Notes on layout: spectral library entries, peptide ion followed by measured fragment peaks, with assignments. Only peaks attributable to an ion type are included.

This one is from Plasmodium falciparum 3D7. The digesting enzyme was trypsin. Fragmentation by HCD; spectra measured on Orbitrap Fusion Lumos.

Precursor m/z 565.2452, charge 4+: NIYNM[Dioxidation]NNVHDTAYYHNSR
  110.071|0.19 (imm H)
  136.076|1.00 (imm Y)
  175.119|0.03 (y1)
  200.140|0.85 (a2)
  228.134|0.12 (b2)
  229.095|0.02 (int NN)
  250.085|0.02 (int NM[Dioxidation]-CO)
  250.119|0.02 (int YN-CO)
  253.093|0.05 (int HD)
  257.131|0.08 (y4^2)
  262.151|0.03 (y2)
  278.081|0.07 (int NM[Dioxidation])
  278.114|0.06 (int YN)
  338.661|0.05 (y5^2)
  376.194|0.13 (y3)
  392.123|0.04 (int NM[Dioxidation]N)
  420.194|0.04 (y6^2)
  506.168|0.03 (int NM[Dioxidation]NN)
  506.236|0.02 (y8^2)
  513.253|0.22 (y4)
  623.268|0.05 (y15^3)
  632.280|0.19 (y10^2)
  676.315|0.16 (y5)
  681.818|0.03 (y11^2)
  682.315|0.03 (y11^2+i)
  738.840|0.03 (y12^2)
  787.340|0.02 (y13-NH3^2)
  795.857|0.03 (y13^2)
  839.381|0.11 (y6)
  868.864|0.02 (y14-NH3^2)
  877.371|0.10 (y14^2)
  910.424|0.06 (y7)
  925.883|0.08 (y15-NH3^2)
  934.393|0.10 (y15^2)
  1011.466|0.10 (y8)
  1126.493|0.13 (y9)
  1263.550|0.12 (y10)
How sure: highly likely, 90%

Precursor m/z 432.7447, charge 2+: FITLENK
  120.081|1.00 (imm F)
  129.102|0.15 (y1-H2O)
  130.086|0.02 (y1-NH3)
  147.113|0.06 (y1)
  187.144|0.16 (int IT-CO)
  197.129|0.02 (int IT-H2O)
  215.139|0.16 (int IT)
  226.082|0.01 (int EN-H2O)
  233.165|0.64 (a2)
  243.149|0.02 (b2-H2O)
  244.093|0.03 (int EN)
  244.129|0.06 (y2-NH3)
  261.156|0.32 (b2)
  344.180|0.06 (int TLE)
  357.177|0.01 (int LEN)
  362.208|0.01 (b3)
  372.188|0.15 (y3-H2O)
  390.198|0.15 (y3)
  458.226|0.02 (int TLEN)
  503.283|0.09 (y4)
  586.324|0.02 (b5-H2O)
  587.303|0.02 (y5-NH3)
  604.330|0.43 (b5)
  717.415|0.08 (y6)
How sure: almost certain, 99%

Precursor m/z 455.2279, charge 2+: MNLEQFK
  101.071|0.08 (imm Q)
  102.055|0.03 (imm E)
  104.053|1.00 (imm M)
  120.081|0.17 (imm F)
  129.102|0.16 (y1-H2O)
  130.086|0.10 (y1-NH3)
  147.113|0.16 (y1)
  200.140|0.09 (int NL-CO)
  215.138|0.02 (int LE-CO)
  218.096|0.04 (a2)
  228.134|0.11 (int NL)
  229.064|0.09 (b2-NH3)
  240.098|0.04 (int EQ-H2O)
  243.134|0.04 (int LE)
  246.091|0.25 (b2)
  248.140|0.03 (int QF-CO)
  258.108|0.07 (int EQ)
  276.134|0.03 (int QF)
  276.170|0.03 (y2-H2O)
  294.181|0.27 (y2)
  342.147|0.02 (b3-NH3)
  357.177|0.08 (int NLE)
  359.174|0.02 (b3)
  371.193|0.09 (int LEQ)
  404.229|0.10 (y3-H2O)
  405.211|0.14 (y3-NH3)
  422.240|0.15 (y3)
  485.237|0.05 (int NLEQ)
  533.272|0.11 (y4-H2O)
  551.283|0.21 (y4)
  664.368|0.26 (y5)
  761.384|0.17 (y6-NH3)
  778.409|0.29 (y6)
How sure: almost certain, 99%